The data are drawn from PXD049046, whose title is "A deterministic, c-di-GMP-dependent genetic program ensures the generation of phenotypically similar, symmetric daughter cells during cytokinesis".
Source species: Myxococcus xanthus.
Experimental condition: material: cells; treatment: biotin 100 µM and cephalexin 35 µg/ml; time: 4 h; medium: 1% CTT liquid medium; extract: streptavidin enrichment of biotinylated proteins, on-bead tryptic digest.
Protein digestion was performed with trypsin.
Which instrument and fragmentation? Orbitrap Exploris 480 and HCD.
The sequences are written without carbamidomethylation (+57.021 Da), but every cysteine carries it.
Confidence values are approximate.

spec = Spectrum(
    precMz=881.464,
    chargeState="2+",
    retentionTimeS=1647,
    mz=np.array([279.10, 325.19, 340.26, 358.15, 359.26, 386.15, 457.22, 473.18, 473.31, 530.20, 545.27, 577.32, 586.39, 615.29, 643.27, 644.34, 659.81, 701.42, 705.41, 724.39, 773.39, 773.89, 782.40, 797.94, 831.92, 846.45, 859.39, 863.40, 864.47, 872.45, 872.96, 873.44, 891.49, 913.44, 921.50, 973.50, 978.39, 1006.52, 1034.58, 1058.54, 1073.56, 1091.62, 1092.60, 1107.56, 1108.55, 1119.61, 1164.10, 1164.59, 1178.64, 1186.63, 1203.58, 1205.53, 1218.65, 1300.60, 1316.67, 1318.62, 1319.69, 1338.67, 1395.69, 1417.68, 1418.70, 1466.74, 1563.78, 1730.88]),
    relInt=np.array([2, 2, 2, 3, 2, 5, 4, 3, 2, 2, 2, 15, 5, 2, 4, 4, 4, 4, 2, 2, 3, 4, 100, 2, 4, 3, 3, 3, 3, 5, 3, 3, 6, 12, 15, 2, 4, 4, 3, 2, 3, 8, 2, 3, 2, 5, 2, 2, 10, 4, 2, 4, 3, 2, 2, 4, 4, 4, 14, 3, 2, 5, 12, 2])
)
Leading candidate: VVPAGCSGLGYDLNLVK 99%
PTMs: only the fixed ones
Chemical formula: C78H128N20O24S
Intensity explained: 61%
Bond coverage: 14 of 16
Order not shown by the fragments: L15-K17
Matched peaks: 782.40 (y15++) | 921.50 (y8+) | 1395.69 (y13+) | 1563.78 (y15+) | 1178.64 (y11+) | 1091.62 (y10+) | 1466.74 (y14+) | 386.15 (internal-PAGC) | 586.39 (y5+) | 872.45 (precursor-H2O++) | 1338.67 (y12+) | 701.42 (y6+) | 831.92 (y16++) | 773.89 (y15-NH3++) | 773.39 (y15-H2O++) | 1034.58 (y9+) | 872.96 (precursor-NH3++) | 864.47 (y7+) | 473.18 (internal-PAGCS) | 473.31 (y4+) | 359.26 (y3+) | 530.20 (internal-PAGCSG) | 279.10 (internal-YD) | 325.19 (internal-VPAG)